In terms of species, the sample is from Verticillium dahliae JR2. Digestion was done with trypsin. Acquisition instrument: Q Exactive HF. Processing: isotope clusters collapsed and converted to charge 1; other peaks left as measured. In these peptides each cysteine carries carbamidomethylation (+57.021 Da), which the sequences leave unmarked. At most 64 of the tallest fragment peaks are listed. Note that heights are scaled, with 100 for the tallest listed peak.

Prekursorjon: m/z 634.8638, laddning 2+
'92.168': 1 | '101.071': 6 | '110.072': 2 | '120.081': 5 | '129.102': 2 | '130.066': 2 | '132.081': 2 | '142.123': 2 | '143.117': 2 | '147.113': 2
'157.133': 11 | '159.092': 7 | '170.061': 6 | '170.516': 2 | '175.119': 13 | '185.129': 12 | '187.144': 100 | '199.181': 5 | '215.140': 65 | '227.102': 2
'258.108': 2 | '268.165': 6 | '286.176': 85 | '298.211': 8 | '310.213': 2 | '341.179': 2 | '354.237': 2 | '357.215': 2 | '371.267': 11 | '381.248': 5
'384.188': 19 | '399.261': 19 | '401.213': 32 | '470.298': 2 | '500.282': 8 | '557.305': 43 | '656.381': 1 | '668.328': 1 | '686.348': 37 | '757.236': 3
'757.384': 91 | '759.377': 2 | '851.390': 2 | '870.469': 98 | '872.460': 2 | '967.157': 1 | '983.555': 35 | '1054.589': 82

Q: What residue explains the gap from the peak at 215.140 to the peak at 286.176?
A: Measured gap 71.036 versus residue mass 71.037: a match to alanine (A).

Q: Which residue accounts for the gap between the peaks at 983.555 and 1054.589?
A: Subtraction gives 71.034, which matches the residue mass of alanine (A) (71.037).

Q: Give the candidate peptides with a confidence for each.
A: TIAIIAEGVPER - 99%

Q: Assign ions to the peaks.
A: y1 (175.119); y3 (401.213); y4 (500.282); y5 (557.305); y6 (686.348); y7 (757.384); y8 (870.469); y9 (983.555); y10 (1054.589); b2 (215.140); b3 (286.176); b4 (399.261); y3-NH3 (384.188); b3-H2O (268.165); b4-H2O (381.248); a2 (187.144); a4 (371.267); int(IA-CO) (157.133); int(IA) (185.129); int(PE) (227.102); int(AEG) (258.108); int(IAI) (298.211)

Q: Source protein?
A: ATP citrate synthase (BJF96_g365, A0A2J8D2Y1), residues 135 to 146.

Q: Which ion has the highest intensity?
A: The ion a2 accounts for m/z 187.144: the first 2 residues (TI), charge 1+, minus CO.